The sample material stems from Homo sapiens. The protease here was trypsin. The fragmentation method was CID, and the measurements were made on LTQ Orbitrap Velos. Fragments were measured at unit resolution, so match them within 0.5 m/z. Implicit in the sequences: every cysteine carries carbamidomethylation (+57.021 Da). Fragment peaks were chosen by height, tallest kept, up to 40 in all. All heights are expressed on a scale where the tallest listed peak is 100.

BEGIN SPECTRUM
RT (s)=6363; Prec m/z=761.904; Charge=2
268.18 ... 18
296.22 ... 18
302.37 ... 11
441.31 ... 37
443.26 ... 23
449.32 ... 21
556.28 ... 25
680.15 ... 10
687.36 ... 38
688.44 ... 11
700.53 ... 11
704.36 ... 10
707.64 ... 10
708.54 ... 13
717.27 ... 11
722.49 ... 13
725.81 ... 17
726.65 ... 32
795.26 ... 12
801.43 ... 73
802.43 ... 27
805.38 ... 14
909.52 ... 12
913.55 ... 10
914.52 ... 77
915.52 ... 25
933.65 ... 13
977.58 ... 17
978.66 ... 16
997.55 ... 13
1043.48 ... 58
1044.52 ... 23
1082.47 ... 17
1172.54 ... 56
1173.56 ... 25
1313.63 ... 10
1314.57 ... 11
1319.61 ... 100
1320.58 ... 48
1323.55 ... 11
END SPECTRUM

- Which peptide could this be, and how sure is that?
  AK(+4.03)FEELNMDLFR(+6.02) (prob. 0.99)

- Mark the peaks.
  441.31 → y3
556.28 → y4
687.36 → y5
688.44 → y5 13C
704.36 → b6-H2O
722.49 → b6
726.65 → y11++
801.43 → y6
802.43 → y6 13C
914.52 → y7
915.52 → y7 13C
1043.48 → y8
1044.52 → y8 13C
1082.47 → b9
1172.54 → y9
1173.56 → y9 13C
1319.61 → y10
1320.58 → y10 13C

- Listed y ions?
  y3, y4, y5, y6, y7, y8, y9, y10 and y11.

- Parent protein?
  Endoplasmic reticulum chaperone BiP (HSPA5, P11021), residues 325 to 336.